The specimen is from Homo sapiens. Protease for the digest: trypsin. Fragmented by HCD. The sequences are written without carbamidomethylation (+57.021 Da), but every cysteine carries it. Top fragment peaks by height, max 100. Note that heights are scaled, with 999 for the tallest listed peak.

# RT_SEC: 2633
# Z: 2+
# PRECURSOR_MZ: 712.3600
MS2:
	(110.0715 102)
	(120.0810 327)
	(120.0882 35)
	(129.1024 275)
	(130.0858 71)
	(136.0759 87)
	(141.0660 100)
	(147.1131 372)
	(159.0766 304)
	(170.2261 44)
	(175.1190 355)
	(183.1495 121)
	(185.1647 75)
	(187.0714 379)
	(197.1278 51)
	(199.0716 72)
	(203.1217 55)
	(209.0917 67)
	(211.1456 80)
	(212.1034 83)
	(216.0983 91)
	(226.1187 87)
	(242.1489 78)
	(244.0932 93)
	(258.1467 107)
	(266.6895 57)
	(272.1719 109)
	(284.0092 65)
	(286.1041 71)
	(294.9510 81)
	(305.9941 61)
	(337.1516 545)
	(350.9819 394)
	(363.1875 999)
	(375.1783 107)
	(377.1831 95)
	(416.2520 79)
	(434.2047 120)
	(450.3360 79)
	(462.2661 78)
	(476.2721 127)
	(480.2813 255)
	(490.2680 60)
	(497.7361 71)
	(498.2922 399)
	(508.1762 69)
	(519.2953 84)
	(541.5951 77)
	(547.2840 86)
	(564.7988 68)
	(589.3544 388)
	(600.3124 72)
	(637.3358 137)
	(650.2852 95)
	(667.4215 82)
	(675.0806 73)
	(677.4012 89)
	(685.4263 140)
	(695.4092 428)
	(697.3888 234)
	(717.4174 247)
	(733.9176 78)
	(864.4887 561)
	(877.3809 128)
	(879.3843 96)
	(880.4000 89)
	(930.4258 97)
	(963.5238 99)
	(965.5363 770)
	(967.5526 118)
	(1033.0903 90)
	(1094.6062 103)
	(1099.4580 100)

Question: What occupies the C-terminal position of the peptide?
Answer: Lysine, symbol K.

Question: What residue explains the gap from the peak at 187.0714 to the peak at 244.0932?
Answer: That is a gap of 57.0218, so it matches glycine (G) (residue mass 57.0215).

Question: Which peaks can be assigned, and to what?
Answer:
y(3) 363.1875
y(8) 965.5363
y(7) 864.4887
y(5) 589.3544
b(2) 187.0714
y(1) 147.1131
imm(F) 120.0810
a(2) 159.0766
y(1)-H2O 129.1024
y(6) 717.4174
y(4) 476.2721
y(2)-H2O 258.1467
b(9)-H2O 930.4258
internal QTF 377.1831
b(3) 244.0932
a(3) 216.0983
internal QL 242.1489
y(1)-NH3 130.0858
internal TFQL 490.2680

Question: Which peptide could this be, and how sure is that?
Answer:
1. GEGSQTFQLISEK - 99%

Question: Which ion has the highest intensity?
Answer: m/z 363.1875 represents y(3), namely the last 3 residues (SEK), charge 1+.

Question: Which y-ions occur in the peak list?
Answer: y1, y3, y4, y5, y6, y7 and y8.